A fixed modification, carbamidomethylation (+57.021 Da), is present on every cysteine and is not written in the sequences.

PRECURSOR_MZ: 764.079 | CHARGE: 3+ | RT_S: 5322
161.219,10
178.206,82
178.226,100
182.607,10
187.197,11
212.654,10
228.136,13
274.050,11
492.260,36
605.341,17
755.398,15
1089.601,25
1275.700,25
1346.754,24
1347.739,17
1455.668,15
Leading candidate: GAVFEGLGNVASVELK(gg)IPGYR (confidence 90%)
Molecular formula: C103H164N28O31
Calculated mass: 2289.2117 Da
Bond coverage: 6 of 20
Protein: Protein Njmu-R1 (C17orf75, Q9HAS0)
Fragment matches: 228.136 = b3+ | 492.260 = y4+ | 605.341 = y5+ | 1089.601 = y8+ | 1275.700 = y10+ | 1346.754 = y11+

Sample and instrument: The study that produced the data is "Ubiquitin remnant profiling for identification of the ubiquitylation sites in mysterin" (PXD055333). Sample source (organism): Homo sapiens. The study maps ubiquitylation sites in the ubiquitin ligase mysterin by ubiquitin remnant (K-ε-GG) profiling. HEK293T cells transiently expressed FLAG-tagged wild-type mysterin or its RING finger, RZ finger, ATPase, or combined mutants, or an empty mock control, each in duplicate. Recorded for this sample: strain: HEK293T; material: cells; genotype: mysterin RING finger mutant (H4014N) overexpression; extract: K-ε-GG ubiquitin remnant peptide enrichment. Digestion: trypsin. Precursors were fragmented using HCD; instrument: Orbitrap Fusion Lumos.